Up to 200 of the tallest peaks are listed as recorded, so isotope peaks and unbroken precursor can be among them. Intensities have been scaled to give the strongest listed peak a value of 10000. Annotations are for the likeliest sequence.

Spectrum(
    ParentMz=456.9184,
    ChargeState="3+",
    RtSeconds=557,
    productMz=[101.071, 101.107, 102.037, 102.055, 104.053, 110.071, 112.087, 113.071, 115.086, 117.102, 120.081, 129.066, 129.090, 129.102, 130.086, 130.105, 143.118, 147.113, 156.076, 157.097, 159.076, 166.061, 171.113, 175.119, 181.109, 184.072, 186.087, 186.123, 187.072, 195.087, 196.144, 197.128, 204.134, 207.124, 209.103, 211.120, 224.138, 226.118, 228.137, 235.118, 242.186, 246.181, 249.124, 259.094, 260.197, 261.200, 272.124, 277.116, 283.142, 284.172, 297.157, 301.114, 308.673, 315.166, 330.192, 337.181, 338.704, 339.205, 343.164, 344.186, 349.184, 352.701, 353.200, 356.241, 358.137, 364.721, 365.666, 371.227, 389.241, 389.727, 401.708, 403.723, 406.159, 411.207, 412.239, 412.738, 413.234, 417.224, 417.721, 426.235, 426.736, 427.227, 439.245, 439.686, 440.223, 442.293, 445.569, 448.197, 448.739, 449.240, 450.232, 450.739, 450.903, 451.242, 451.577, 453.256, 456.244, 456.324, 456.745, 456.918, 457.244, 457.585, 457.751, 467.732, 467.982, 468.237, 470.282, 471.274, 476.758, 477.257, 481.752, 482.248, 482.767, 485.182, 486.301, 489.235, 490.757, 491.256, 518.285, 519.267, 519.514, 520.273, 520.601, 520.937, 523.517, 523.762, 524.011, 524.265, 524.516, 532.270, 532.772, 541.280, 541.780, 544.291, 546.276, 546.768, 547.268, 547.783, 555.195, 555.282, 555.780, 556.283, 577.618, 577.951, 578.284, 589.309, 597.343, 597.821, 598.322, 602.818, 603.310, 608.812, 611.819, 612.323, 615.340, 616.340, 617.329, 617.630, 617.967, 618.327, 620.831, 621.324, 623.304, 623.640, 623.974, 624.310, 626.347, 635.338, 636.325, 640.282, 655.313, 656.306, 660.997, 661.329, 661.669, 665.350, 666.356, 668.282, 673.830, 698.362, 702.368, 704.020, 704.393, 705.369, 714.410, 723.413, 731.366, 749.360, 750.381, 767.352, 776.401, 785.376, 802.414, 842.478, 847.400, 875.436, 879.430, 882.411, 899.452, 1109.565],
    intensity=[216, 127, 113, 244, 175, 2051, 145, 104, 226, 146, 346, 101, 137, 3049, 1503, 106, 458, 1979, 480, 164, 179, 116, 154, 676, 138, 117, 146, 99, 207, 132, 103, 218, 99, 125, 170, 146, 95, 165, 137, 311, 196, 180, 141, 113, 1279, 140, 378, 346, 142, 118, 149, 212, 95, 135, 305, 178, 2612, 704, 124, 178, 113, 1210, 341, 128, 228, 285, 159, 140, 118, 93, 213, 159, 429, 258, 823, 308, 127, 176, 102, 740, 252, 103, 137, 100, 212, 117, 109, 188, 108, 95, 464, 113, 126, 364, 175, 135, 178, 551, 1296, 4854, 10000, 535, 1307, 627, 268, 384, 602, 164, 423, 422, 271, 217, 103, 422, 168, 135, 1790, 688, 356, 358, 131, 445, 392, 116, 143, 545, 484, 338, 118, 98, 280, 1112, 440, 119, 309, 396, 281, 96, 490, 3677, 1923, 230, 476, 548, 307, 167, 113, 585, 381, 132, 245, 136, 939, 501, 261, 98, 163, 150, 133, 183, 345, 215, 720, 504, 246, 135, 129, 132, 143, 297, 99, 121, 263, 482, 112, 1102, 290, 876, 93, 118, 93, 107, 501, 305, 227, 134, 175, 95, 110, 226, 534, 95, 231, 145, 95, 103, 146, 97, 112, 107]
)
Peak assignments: [(147.113, "y1 +K"), (260.197, "y2 +L"), (389.241, "y3 +E"), (518.285, "y4 +E"), (665.350, "y5 +F"), (802.414, "y6 +H"), (401.708, "y6²⁺"), (450.232, "y7²⁺ +P"), (356.241, "b3 +ARK"), (470.282, "b4 +N"), (284.172, "b5²⁺ +P"), (704.393, "b6 +H"), (352.701, "b6²⁺"), (426.235, "b7²⁺ +F"), (490.757, "b8²⁺ +E"), (555.282, "b9²⁺ +E"), (611.819, "b10²⁺ +L"), (129.102, "y1-H2O"), (130.086, "y1-NH3"), (242.186, "y2-H2O"), (371.227, "y3-H2O"), (785.376, "y6-NH3"), (211.120, "b2-NH3"), (453.256, "b4-NH3"), (344.186, "b6-NH3²⁺"), (481.752, "b8-H2O²⁺"), (546.276, "b9-H2O²⁺"), (546.768, "b9-NH3²⁺"), (602.818, "b10-H2O²⁺"), (603.310, "b10-NH3²⁺"), (451.242, "p-NH3³⁺"), (456.918, "p³⁺"), (207.124, "int. PH-CO"), (235.118, "int. PH"), (249.124, "int. FE-CO"), (259.094, "int. EE"), (277.116, "int. FE"), (406.159, "int. FEE"), (477.257, "int. KNPH"), (101.107, "K immonium"), (102.055, "E immonium"), (110.071, "H immonium"), (112.087, "R-NH3 immonium"), (120.081, "F immonium"), (130.105, "y1-H2O M+1"), (261.200, "y2 M+1"), (353.200, "b6²⁺ M+1"), (426.736, "b7²⁺ M+1"), (451.577, "p-NH3³⁺ M+1"), (491.256, "b8²⁺ M+1"), (547.268, "b9-NH3²⁺ M+1"), (555.780, "b9²⁺ M+1"), (556.283, "b9²⁺ M+2"), (612.323, "b10²⁺ M+1"), (666.356, "y5 M+1")]
Match: ARKNPHFEELK
Match probability: 99%
Close rivals: n/a
Modified residues: none
Elemental formula: C61H97N19O17
Calculated monoisotopic mass: 1367.7310 Da
Bonds covered: 8 of 10
From protein: Transcription termination factor Rho (rho, B2UQ10)
Taxon: Akkermansia muciniphila
Stretches of unproven order: A1-K3
Another precursor seems to contribute: HADCQIVK (2+), giving b2 209.103, y2 246.181, b5 555.195, b6 668.282, b7 767.352, y7 776.401

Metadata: The origin of the sample is Akkermansia muciniphila ATCC BAA-835. Sample conditions: strain: MucT (ATCC BAA-835); material: cells; medium: basal medium; treatment: vehicle control; time: 21 h. Proteins were digested with trypsin. Peptides were fragmented with HCD and the spectra were recorded on Orbitrap Exploris 480.